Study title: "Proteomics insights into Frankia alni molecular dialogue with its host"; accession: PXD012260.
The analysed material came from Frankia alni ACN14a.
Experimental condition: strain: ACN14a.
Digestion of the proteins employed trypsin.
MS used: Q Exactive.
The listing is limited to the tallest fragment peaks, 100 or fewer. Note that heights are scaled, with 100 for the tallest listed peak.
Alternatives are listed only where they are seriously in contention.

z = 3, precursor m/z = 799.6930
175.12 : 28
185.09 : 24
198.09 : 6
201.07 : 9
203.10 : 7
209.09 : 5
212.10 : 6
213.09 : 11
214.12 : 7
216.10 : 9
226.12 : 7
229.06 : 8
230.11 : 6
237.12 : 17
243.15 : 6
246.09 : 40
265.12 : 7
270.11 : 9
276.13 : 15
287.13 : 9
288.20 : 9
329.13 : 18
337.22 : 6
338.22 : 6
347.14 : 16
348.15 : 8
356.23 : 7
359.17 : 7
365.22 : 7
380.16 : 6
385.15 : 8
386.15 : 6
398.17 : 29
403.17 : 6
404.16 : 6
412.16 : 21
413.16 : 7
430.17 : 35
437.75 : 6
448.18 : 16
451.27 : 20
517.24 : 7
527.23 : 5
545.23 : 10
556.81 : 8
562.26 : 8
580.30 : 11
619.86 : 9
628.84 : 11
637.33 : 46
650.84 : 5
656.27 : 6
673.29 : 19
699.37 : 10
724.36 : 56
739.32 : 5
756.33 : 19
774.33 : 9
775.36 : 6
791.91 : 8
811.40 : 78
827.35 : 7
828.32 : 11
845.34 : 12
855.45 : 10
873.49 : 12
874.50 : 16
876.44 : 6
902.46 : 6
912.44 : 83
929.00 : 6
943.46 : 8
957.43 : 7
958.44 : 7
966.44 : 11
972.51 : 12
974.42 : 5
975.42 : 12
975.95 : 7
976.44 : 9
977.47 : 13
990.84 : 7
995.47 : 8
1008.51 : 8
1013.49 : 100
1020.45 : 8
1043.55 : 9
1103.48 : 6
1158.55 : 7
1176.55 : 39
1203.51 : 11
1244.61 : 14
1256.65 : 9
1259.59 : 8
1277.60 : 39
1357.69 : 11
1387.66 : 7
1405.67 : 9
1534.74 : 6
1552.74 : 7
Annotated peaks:
  175.12 y1 +R
  288.20 y2 +I
  451.27 y3 +Y
  580.30 y4 +E
  637.33 y5 +G
  724.36 y6 +S
  811.40 y7 +S
  912.44 y8 +T
  1013.49 y9 +T
  1176.55 y10 +Y
  1277.60 y11 +T
  1405.67 y12 +Q
  1552.74 y13 +F
  246.09 b2 +MN
  347.14 b3 +T
  448.18 b4 +T
  545.23 b5 +P
  845.34 b8 +DGQ
  995.47 y9-18
  1158.55 y10-18
  1259.59 y11-18
  1387.66 y12-18
  1534.74 y13-18
  966.44 y17-18^2+
  229.06 b2-17
  329.13 b3-18
  430.17 b4-18
  527.23 b5-18
  827.35 b8-18
  828.32 b8-17
  974.42 b9-18
  1203.51 b11-18
  517.24 a5
  185.09 int(PD-28)
  198.09 int(NT-18)
  203.10 int(TT)
  212.10 int(QT-18)
  213.09 int(PD)
  216.10 int(NT)
  230.11 int(QT)
  237.12 int(TY-28)
  265.12 int(TY)
  270.11 int(PDG)
  276.13 int(QF)
  398.17 int(PDGQ)
  673.29 int(PDGQFQ)
Possible peptides:
- MNTTPDGQFQTYTTSSGEYIR (prob. 99%)
PTMs: none | Formula: C102H153N27O38S | Precursor error: -0.8 ppm | Explained intensity: 67% | Protein match: Pyruvate dehydrogenase E1 component (aceE, Q0RFQ0) | Species: Frankia alni | Measured neutral mass: 2396.057 Da | Order not fixed by the main ion series: M1-N2, D6-Q8